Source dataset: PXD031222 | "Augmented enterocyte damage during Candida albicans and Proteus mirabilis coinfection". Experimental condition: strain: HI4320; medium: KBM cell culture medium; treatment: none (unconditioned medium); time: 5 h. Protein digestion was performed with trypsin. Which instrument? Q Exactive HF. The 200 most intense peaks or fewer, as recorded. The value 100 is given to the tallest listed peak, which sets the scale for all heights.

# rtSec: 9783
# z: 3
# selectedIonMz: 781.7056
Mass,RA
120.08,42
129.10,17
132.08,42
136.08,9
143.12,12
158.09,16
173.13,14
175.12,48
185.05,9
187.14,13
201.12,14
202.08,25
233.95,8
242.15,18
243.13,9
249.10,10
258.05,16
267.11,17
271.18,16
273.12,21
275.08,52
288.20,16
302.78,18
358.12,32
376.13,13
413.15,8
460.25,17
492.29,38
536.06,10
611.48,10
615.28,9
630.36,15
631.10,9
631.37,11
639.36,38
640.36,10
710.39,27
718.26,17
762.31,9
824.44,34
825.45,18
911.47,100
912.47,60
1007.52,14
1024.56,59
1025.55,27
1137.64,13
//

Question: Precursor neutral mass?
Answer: Multiplying (m/z − 1.00728) by 3 gives a neutral mass of 2342.095 Da.

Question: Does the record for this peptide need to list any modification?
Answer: Yes, the peptide carries carbamidomethylation on C2.

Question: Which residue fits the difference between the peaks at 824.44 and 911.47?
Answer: The interval measures 87.03 and matches serine (S), residue mass 87.03.

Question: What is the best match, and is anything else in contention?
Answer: NC(+57.02)TLGNETDNSLISNAFGFLR 99%

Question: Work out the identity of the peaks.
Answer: [(911.47, "y8"), (912.47, "y8 iso1"), (1024.56, "y9"), (275.08, "b2"), (175.12, "y1"), (120.08, "immonium F"), (639.36, "y5"), (492.29, "y4"), (824.44, "y7"), (358.12, "b3-H2O"), (1025.55, "y9 iso1"), (710.39, "y6"), (202.08, "int. NS"), (273.12, "int. SNA"), (825.45, "y7 iso1"), (288.20, "y2"), (158.09, "y1-NH3"), (258.05, "b2-NH3"), (271.18, "y2-NH3"), (173.13, "int. SL-CO"), (201.12, "int. SL"), (1007.52, "y9-NH3"), (376.13, "b3"), (1137.64, "y10"), (640.36, "y5 iso1")]

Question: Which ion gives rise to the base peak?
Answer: The peak at m/z 911.47 is y8: the last 8 residues (SNAFGFLR), charge 1+.